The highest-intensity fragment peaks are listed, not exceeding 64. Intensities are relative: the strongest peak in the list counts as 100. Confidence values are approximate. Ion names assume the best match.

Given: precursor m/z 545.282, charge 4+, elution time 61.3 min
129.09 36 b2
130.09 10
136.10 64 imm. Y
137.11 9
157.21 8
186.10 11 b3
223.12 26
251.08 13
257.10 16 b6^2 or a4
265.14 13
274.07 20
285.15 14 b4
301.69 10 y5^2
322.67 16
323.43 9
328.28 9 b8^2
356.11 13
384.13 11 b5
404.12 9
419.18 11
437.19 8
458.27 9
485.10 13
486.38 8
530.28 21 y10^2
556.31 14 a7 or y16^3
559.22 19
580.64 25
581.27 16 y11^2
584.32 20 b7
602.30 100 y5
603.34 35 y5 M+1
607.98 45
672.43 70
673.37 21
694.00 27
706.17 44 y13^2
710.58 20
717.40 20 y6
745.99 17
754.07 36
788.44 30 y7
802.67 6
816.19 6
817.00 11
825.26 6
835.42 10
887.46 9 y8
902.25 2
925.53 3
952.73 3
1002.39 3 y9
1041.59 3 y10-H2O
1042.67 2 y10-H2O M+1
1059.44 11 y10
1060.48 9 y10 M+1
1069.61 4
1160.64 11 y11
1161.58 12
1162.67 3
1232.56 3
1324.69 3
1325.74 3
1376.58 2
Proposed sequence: AGGVVEAAISYTGDVADPTRTK (confidence 99%)
Modifications: none | Calculated mass: 2177.0964 Da | Backbone bonds with an ion: 14 of 21 | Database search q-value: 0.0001 | Precursor neutral mass: 2177.099 Da | Order not fixed by the main ion series: A1-G2, E6-A7, S10-Y11, P18-K22

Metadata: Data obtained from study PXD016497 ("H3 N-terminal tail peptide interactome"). Biological source: Xenopus laevis. Experimental condition: material: egg extract; extract: biotinylated H3.3 N-terminal tail peptide pull-down, streptavidin beads. Digestion: trypsin. Instrument = Orbitrap Fusion; fragmentation = HCD. Fragment m/z values are accurate only to about 0.5.